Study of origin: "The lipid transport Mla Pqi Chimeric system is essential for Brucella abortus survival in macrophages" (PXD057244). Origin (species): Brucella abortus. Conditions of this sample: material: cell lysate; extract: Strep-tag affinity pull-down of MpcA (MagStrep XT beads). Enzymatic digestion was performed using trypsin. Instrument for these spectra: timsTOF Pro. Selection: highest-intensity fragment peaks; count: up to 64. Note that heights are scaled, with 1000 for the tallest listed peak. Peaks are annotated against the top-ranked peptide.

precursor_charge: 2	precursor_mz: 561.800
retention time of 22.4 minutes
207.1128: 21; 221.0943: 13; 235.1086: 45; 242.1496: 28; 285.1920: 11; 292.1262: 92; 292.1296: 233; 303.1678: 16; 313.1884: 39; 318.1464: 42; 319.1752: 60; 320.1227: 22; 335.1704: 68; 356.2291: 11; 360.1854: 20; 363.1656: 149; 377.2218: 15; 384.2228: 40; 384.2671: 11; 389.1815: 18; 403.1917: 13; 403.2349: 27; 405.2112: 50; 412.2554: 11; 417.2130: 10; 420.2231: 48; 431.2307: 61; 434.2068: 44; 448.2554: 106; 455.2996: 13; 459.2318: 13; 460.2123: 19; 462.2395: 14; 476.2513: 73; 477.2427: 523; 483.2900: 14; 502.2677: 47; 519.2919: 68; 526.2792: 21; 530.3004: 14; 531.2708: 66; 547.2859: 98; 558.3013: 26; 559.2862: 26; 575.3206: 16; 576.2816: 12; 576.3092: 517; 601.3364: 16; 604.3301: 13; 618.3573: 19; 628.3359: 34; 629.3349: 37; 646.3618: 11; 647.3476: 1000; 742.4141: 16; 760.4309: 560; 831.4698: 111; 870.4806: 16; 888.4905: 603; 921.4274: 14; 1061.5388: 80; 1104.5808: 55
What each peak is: 207.1128 [a2] | 221.0943 [int YG] | 235.1086 [b2] | 242.1496 [int GAL] | 292.1296 [b3] | 313.1884 [int GALA] | 319.1752 [y3] | 335.1704 [a4] | 363.1656 [b4] | 403.1917 [y4-NH3] | 405.2112 [int YGAL] | 420.2231 [y4] | 448.2554 [a5] | 459.2318 [y5-H2O] | 460.2123 [y5-NH3] | 476.2513 [b5] | 477.2427 [y5] | 519.2919 [a6] | 526.2792 [y11²⁺] | 547.2859 [b6] | 558.3013 [y6-H2O] | 559.2862 [y6-NH3] | 576.3092 [y6] | 618.3573 [a7] | 629.3349 [y7-H2O] | 646.3618 [b7] | 647.3476 [y7] | 742.4141 [y8-H2O] | 760.4309 [y8] | 831.4698 [y9] | 870.4806 [y10-H2O] | 888.4905 [y10]
Proposed sequence: AYGALAVGTGSR 0.99
Modified residues: none
Chemical formula: C48H79N15O16
Intensity explained: 84%
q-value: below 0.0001
Taxon: Brucella abortus
Precursor neutral mass: 1121.585 Da
Residues the ladder does not order: G10-R12